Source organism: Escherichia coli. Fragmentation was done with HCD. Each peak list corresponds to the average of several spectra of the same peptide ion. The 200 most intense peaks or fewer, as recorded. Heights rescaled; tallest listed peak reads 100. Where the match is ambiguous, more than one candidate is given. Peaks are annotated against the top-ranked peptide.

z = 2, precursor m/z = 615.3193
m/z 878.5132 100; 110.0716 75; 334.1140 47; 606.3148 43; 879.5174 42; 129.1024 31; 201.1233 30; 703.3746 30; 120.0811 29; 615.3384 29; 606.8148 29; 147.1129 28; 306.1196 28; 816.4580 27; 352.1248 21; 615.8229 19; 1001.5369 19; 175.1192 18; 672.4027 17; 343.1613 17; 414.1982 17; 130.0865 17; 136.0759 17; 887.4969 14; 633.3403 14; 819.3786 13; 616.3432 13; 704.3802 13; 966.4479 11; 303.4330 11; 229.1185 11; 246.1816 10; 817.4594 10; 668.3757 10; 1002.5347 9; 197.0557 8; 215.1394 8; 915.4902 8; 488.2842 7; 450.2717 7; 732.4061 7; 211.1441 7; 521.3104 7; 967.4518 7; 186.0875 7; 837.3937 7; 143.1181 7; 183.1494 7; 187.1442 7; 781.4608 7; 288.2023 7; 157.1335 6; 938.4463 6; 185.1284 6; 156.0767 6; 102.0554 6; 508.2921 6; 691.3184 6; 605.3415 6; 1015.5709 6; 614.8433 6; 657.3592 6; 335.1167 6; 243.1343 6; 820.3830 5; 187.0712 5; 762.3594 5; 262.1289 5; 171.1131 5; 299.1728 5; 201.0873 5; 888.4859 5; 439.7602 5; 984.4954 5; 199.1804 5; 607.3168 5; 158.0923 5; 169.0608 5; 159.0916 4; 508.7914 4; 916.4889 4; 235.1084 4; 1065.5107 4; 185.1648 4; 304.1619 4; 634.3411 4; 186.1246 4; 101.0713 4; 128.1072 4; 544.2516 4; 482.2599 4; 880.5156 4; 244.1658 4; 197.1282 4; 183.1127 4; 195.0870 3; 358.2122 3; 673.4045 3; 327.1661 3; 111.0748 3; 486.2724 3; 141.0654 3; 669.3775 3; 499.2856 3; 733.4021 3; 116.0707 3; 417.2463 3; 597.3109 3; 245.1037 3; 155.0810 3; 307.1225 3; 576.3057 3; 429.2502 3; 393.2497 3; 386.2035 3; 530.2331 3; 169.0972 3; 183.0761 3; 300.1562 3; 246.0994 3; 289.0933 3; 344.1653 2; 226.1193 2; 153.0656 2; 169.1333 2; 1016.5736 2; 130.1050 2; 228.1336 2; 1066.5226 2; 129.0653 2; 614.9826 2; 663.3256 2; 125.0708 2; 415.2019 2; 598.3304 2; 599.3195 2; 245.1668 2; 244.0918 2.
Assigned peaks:
m/z 101.0713: internal-AG-CO
m/z 110.0716: imm H
m/z 111.0748: imm H isotope
m/z 120.0811: imm F
m/z 129.0653: internal-AG
m/z 129.1024: y1-H2O
m/z 130.0865: y1-NH3
m/z 130.1050: y1-H2O isotope
m/z 147.1129: y1
m/z 183.1494: internal-PL-CO
m/z 187.0712: a2
m/z 195.0870: internal-GH
m/z 197.0557: b2-H2O
m/z 211.1441: internal-PL
m/z 246.1816: y2
m/z 304.1619: internal-GFV
m/z 334.1140: b3-H2O
m/z 335.1167: b3-H2O isotope
m/z 352.1248: b3
m/z 358.2122: internal-PLF
m/z 393.2497: y3
m/z 429.2502: internal-PLFA
m/z 439.7602: y8++
m/z 450.2717: y4
m/z 486.2724: internal-PLFAG
m/z 508.2921: y9++
m/z 508.7914: y9++ isotope
m/z 521.3104: y5
m/z 544.2516: b5-H2O
m/z 606.3148: prec-H2O++
m/z 606.8148: prec-H2O++ isotope
m/z 607.3168: prec-H2O++ 2nd isotope
m/z 633.3403: internal-PLFAGF
m/z 634.3411: internal-PLFAGF isotope
m/z 668.3757: y6
m/z 669.3775: y6 isotope
m/z 691.3184: b6-H2O
m/z 762.3594: b7-H2O
m/z 781.4608: y7
m/z 819.3786: b8-H2O
m/z 820.3830: b8-H2O isotope
m/z 837.3937: b8
m/z 878.5132: y8
m/z 879.5174: y8 isotope
m/z 880.5156: y8 2nd isotope
m/z 966.4479: b9-H2O
m/z 967.4518: b9-H2O isotope
m/z 1015.5709: y9
m/z 1016.5736: y9 isotope
m/z 1065.5107: b10-H2O
m/z 1066.5226: b10-H2O isotope
Potential peptides:
1. [+42.0106]-DGHPLFAGFVK, 99%
Modified residues: acetylation on the N-terminus | Formula: C59H84N14O15 | Calculated monoisotopic mass: 1228.6241 Da | Cleavages seen: 9 of 10 | Order not fixed by the main ion series: D1-G2